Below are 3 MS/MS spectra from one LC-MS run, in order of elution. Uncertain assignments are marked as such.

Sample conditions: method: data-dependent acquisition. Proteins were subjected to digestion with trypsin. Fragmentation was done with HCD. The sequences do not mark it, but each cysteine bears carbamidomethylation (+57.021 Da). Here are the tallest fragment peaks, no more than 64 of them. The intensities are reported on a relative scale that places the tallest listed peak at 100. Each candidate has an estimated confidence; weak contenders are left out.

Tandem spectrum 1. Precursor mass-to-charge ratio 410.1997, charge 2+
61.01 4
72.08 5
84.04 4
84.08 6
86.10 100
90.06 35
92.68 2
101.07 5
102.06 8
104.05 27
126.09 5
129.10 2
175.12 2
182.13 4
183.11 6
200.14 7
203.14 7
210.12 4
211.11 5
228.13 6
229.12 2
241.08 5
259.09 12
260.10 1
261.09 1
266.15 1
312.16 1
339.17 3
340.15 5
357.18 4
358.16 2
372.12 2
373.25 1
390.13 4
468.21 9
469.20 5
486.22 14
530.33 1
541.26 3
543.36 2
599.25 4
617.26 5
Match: QVEEMLA
P(correct): 99%
Bonds covered: 5 of 6
Labelled peaks: imm V (72.08), imm E-H2O (84.04), imm L/I (86.10), y1+ (90.06), a1+ (101.07), imm E (102.06), imm M (104.05), a2+ (200.14), y2+ (203.14), b2-H2O+ (210.12), b2-NH3+ (211.11), b2+ (228.13), internal-VE (229.12), internal-EE-H2O (241.08), internal-EE (259.09), internal-EM (261.09), b3-H2O+ (339.17), b3-NH3+ (340.15), b3+ (357.18), internal-VEE (358.16), internal-EEM-H2O (372.12), internal-EEM (390.13), b4-H2O+ (468.21), b4-NH3+ (469.20), b4+ (486.22), b5-H2O+ (599.25), b5+ (617.26)

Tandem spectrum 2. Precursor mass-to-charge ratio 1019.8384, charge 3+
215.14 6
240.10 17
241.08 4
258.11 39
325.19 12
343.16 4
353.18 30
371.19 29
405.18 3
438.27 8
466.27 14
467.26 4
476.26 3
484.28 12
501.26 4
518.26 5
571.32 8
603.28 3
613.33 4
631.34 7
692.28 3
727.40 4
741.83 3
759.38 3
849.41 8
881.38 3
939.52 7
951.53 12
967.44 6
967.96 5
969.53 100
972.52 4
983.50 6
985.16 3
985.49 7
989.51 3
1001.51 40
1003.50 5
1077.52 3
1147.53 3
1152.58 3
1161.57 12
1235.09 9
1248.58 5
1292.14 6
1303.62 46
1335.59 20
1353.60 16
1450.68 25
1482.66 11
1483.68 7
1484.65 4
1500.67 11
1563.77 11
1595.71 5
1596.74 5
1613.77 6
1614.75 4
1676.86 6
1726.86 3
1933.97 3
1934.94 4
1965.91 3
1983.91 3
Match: unidentified

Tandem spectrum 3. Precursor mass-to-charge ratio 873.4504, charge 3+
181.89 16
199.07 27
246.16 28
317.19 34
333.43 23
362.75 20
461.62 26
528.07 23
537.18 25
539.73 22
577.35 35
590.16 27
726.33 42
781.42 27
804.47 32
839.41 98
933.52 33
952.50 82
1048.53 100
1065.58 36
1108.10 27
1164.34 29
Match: EMALEDVLIITNEVDENLFLAAR
P(correct): 90%
Bonds covered: 6 of 22
Labelled peaks: y2+ (246.16), y3+ (317.19), y5+ (577.35), y7+ (804.47), y8+ (933.52), y9+ (1048.53)